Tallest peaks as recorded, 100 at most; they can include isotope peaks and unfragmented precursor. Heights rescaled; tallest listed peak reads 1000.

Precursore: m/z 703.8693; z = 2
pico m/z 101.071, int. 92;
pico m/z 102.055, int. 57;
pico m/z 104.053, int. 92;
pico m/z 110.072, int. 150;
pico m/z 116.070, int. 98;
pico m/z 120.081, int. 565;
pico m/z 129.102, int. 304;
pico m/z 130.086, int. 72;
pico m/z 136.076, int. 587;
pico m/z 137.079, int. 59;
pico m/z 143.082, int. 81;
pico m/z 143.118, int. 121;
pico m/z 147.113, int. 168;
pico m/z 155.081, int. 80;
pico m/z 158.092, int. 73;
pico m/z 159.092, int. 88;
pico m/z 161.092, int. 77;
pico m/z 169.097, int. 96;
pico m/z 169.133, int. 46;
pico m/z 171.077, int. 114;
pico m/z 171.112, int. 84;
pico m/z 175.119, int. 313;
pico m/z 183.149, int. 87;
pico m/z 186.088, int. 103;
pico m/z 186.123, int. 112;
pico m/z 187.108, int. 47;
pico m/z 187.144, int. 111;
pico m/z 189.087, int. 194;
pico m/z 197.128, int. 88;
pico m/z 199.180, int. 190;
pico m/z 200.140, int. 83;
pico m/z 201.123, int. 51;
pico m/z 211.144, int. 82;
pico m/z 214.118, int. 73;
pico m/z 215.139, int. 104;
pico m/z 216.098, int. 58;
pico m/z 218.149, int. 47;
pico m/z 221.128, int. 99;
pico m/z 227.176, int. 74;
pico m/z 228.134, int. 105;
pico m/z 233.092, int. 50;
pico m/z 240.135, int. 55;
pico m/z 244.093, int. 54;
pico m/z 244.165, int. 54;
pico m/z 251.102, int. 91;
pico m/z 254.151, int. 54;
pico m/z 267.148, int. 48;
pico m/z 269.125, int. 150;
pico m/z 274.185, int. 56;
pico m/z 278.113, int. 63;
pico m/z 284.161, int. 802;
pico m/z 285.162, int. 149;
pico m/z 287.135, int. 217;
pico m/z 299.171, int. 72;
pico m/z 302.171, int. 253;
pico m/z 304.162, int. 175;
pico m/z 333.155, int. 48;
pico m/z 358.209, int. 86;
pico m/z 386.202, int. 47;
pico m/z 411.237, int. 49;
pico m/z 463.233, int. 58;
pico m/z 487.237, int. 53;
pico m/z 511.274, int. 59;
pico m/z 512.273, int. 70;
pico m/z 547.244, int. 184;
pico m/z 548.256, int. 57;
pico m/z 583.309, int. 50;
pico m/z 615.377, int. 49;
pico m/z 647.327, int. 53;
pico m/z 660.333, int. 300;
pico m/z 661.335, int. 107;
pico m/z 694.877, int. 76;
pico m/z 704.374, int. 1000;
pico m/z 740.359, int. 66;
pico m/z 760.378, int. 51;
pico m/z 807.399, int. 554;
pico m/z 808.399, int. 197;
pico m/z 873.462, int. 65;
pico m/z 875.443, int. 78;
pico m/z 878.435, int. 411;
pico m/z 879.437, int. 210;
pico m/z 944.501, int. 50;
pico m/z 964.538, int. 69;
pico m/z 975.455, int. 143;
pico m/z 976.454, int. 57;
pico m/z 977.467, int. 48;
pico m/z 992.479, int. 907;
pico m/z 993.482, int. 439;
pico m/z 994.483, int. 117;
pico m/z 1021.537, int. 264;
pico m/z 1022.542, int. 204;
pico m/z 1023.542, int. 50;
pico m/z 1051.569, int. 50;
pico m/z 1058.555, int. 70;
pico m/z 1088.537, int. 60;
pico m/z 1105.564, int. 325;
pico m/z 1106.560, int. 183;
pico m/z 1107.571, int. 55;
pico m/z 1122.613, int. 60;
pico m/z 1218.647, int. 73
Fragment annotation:
y1 +R 175.119
y2 +E 304.162
y4 +NE 547.244
y5 +L 660.333
y6 +F 807.399
y7 +A 878.435
y8 +N 992.479
y9 +L 1105.564
y10 +L 1218.647
b2 +ST 189.087
b3 +L 302.171
y1-NH3 158.092
y2-NH3 287.135
y8-NH3 975.455
y9-NH3 1088.537
b2-H2O 171.077
b3-H2O 284.161
b5-NH3 512.273
b6-NH3 583.309
a2 161.092
int. NA 186.088
int. TL-CO 187.144
int. TL-H2O 197.128
int. LL-CO 199.180
int. LN-CO 200.140
int. TL 215.139
int. NE-CO 216.098
int. LL 227.176
int. LN 228.134
int. NE 244.093
int. LNA 299.171
int. NAF 333.155
imm(E) 102.055
imm(F) 120.081
b3-H2O isotope 285.162
y5 isotope 661.335
y6 isotope 808.399
y7 isotope 879.437
y8-NH3 isotope 976.454
y8 isotope 993.482
y8 2nd isotope 994.483
y9 isotope 1106.560
y9 2nd isotope 1107.571
Candidates:
1. STLLNAFLNEER [firm, 99%]
Error: +2.8 ppm
Share of listed intensity explained: 58%
Cleavages seen: 9 of 11
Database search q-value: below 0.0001
Protein: tRNA modification GTPase MnmE (mnmE, A0A1H4QHJ9)
Protein positions: 235-246
Measured neutral mass: 1405.724 Da
Residues whose order the peaks leave open: S1-T2, N9-E10

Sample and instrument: Sample from Maribacter sp. MAR_2009_72. The sample: strain: MAR_2009_72 (DSM 29384); material: cells; medium: HaHa_100V with 0.3 g/L casamino acids; treatment: galactose; dose: 2 g/L; time: harvest at OD600 0.25. Proteins were cut into peptides with trypsin. Peptides were fragmented with HCD and the spectra were recorded on Q Exactive HF.